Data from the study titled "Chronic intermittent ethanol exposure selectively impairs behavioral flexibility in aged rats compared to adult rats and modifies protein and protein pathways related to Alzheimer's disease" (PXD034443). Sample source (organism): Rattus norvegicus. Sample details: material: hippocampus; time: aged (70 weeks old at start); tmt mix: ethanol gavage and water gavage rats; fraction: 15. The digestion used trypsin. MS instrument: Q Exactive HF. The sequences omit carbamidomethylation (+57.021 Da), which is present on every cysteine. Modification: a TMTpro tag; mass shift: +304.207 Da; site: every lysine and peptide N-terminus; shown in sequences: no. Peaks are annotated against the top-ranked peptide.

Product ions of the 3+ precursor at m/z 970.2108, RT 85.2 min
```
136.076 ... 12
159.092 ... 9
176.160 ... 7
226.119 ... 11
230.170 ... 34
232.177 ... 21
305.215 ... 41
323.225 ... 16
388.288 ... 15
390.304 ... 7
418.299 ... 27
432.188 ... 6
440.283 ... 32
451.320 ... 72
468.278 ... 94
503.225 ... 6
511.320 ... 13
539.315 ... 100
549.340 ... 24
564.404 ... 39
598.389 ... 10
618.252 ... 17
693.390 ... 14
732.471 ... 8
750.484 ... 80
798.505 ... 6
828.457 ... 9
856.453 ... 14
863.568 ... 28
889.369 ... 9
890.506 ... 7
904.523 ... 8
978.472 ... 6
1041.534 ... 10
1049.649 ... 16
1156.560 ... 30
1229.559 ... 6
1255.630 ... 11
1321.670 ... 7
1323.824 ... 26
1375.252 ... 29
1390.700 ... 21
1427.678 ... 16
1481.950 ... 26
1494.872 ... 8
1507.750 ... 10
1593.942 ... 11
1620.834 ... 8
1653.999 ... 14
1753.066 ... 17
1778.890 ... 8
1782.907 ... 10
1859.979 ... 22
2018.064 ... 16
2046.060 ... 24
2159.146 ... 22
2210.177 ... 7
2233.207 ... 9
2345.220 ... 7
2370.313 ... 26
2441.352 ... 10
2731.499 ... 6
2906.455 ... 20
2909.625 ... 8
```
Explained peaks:
451.320 → y1+ +K
564.404 → y2+ +L
750.484 → y3+ +W
863.568 → y4+ +I
1049.649 → y5+ +W
1481.950 → y6+ +K
1653.999 → y8+ +GD
1753.066 → y9+ +V
2370.313 → y15+
2441.352 → y16+ +A
468.278 → b1+ +Y
539.315 → b2+ +A
693.390 → b4+ +PG
856.453 → b5+ +Y
1041.534 → b7+ +NA
1156.560 → b8+ +D
1255.630 → b9+ +V
1427.678 → b11+ +GD
1859.979 → b12+ +K
2046.060 → b13+ +W
2159.146 → b14+ +I
2345.220 → b15+ +W
732.471 → y3-H2O+
440.283 → a1+
511.320 → a2+
828.457 → a5+
2018.064 → a13+
226.119 → int. APG
432.188 → int. PGYN
503.225 → int. PGYNA
618.252 → int. PGYNAD
136.076 → imm Y
159.092 → imm W
305.215 → intact tag
First choice: YAPGYNADVGDKWIWLK - secure, 99%
Mods: only the fixed ones | Molecular formula: C120[13C]21H209N25[15N]6O34 | Monoisotopic mass: 2907.6105 Da | Precursor error: +0.0 ppm | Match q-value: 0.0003 | Neutral mass: 2907.611 Da